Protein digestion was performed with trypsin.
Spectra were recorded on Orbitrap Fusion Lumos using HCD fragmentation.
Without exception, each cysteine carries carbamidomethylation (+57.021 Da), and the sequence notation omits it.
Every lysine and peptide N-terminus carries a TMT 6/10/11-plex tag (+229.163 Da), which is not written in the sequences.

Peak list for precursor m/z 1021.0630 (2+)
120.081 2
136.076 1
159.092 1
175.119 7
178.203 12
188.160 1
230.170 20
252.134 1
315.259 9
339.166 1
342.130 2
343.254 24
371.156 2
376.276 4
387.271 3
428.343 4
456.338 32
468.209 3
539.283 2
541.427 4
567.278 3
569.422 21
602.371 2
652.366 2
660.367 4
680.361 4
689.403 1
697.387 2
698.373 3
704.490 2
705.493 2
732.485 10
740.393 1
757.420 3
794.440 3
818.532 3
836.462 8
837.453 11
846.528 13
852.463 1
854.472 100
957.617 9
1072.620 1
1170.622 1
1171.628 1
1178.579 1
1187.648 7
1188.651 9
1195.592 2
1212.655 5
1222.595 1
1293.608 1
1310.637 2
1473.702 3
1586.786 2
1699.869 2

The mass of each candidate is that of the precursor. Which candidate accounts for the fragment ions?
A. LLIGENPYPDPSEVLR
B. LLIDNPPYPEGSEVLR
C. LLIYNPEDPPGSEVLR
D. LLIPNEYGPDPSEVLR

Choice C (LLIYNPEDPPGSEVLR).

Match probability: 0.99
Peak assignments: y1 (175.119); y3 (387.271); y6 (660.367); y7 (757.420); y8 (854.472); y11 (1195.592); b1 (343.254); b2 (456.338); b3 (569.422); b4 (732.485); b5 (846.528); b7 (1072.620); b8 (1187.648); y7-17 (740.393); y8-18 (836.462); y8-17 (837.453); y11-17 (1178.579); b8-17 (1170.622); a1 (315.259); a2 (428.343); a3 (541.427); a4 (704.490); a5 (818.532); int. PPG (252.134); int. PPGS (339.166); int. PED (342.130); int. PGSE (371.156); int. PPGSE (468.209); int. PPGSEV (567.278); Imm-Y (136.076); whole tag (230.170); b8-17+i (1171.628); b8+i (1188.651)